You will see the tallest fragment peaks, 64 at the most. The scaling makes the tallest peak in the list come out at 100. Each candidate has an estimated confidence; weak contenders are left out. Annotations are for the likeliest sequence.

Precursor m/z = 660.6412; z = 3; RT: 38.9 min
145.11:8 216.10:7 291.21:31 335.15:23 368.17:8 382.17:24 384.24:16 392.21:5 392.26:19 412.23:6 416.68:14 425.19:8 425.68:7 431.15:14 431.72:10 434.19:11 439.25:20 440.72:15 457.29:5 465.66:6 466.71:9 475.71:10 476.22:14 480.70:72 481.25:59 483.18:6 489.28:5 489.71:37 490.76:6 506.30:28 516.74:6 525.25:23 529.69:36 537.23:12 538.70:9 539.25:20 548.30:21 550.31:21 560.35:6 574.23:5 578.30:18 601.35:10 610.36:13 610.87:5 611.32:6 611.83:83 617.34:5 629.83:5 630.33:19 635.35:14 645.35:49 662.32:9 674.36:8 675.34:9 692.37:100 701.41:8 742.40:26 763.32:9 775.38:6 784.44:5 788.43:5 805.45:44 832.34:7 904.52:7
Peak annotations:
| m/z | ion |
|---|---|
| 291.21 | y1 +K(itraq4) |
| 392.26 | y2 +T |
| 506.30 | y3 +N |
| 635.35 | y4 +E |
| 692.37 | y5 +G |
| 805.45 | y6 +I |
| 904.52 | y7 +V |
| 431.15 | b5^2+ |
| 538.70 | b7^2+ +SQ |
| 489.28 | y3-17 |
| 617.34 | y4-18 |
| 674.36 | y5-18 |
| 675.34 | y5-17 |
| 788.43 | y6-17 |
| 537.23 | b3-98 |
| 763.32 | b5-98 |
| 382.17 | b5-98^2+ |
| 425.68 | b6-98^2+ |
| 465.66 | b6-18^2+ |
| 489.71 | b7-98^2+ |
| 529.69 | b7-18^2+ |
| 539.25 | b8-98^2+ |
| 145.11 | tag ion |
Rank 1: (itraq4)-S(ph)RS(ph)PESQVIGENTK(itraq4)
Certainty: very high, 99%
Modified residues: an iTRAQ 4-plex tag on the N-terminus, phosphorylation on S1, phosphorylation on S3 and an iTRAQ 4-plex tag on K14; Chemical formula: C70[13C]6H132N22[15N]2O33P2; Matched intensity: 40%; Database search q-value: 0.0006; Taxon: Homo sapiens; Residues whose order the peaks leave open: S1-E5, S6-Q7

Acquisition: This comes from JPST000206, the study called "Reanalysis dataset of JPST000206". The material is from Homo sapiens. Sample conditions: strain: HCT116; material: cells; extract: IMAC phosphopeptide enrichment; itraq mix: metastatic clone (116, 117) and non-metastatic parent clone (114, 115). The peptides come from proteins digested with trypsin. Instrument = LTQ Orbitrap Velos.